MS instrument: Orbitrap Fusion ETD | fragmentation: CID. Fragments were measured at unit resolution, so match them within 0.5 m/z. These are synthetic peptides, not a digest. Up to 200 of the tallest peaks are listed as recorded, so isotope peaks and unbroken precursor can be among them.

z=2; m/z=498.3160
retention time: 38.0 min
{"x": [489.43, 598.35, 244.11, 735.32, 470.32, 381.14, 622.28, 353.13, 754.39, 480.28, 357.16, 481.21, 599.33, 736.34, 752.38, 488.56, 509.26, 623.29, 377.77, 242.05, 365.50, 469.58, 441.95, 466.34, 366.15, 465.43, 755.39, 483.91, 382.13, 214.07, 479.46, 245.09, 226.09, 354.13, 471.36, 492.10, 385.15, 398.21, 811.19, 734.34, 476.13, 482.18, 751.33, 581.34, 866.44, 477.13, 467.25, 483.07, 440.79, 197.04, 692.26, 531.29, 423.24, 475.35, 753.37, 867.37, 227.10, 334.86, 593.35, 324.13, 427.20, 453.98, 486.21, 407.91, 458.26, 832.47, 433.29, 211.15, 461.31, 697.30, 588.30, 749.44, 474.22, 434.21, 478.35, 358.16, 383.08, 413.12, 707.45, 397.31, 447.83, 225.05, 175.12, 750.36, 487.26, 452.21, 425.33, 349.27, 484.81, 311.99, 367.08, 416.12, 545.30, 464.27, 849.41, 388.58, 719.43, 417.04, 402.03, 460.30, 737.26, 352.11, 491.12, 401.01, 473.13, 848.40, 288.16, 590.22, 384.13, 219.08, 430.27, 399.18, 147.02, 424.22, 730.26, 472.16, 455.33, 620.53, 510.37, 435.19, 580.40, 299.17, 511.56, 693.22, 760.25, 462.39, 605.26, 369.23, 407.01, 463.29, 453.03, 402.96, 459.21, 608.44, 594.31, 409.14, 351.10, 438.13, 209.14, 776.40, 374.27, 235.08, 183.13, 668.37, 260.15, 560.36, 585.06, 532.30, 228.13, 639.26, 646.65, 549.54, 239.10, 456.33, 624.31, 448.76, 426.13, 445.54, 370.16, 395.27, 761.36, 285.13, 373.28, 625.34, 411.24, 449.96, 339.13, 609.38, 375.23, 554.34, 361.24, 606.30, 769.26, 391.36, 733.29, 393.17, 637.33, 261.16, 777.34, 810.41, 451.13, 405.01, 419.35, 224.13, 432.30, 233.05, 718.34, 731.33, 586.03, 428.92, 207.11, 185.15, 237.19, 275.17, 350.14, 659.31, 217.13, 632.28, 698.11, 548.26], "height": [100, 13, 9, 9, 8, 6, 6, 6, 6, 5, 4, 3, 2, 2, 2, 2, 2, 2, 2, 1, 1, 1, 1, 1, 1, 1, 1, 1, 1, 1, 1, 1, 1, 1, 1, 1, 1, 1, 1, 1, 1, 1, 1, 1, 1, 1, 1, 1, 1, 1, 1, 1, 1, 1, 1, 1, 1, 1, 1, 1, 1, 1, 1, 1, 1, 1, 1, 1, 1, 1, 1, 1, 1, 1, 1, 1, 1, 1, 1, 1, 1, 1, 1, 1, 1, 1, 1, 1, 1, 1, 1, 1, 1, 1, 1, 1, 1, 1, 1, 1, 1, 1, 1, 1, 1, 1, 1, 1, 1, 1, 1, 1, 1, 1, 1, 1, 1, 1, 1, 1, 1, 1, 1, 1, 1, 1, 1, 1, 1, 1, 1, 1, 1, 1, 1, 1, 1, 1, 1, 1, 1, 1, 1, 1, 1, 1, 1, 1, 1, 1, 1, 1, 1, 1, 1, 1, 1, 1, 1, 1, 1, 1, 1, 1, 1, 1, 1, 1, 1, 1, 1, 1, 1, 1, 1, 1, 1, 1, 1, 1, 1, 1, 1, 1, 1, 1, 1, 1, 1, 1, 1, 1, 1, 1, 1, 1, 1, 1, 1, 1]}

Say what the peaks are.
  244.11 y2
  357.16 y3
  358.16 y3 isotope
  381.14 b4-NH3
  382.13 b4-NH3 isotope
  470.32 y4
  471.36 y4 isotope
  489.43 precursor-H2O++
  598.35 y5
  599.33 y5 isotope
  622.28 b6-NH3
  623.29 b6-NH3 isotope
  735.32 b7-NH3
  736.34 b7-NH3 isotope
  754.39 y7
  755.39 y7 isotope

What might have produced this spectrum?
QLGVQLLPK, 0.99

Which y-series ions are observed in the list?
y2, y3, y4, y5 and y7.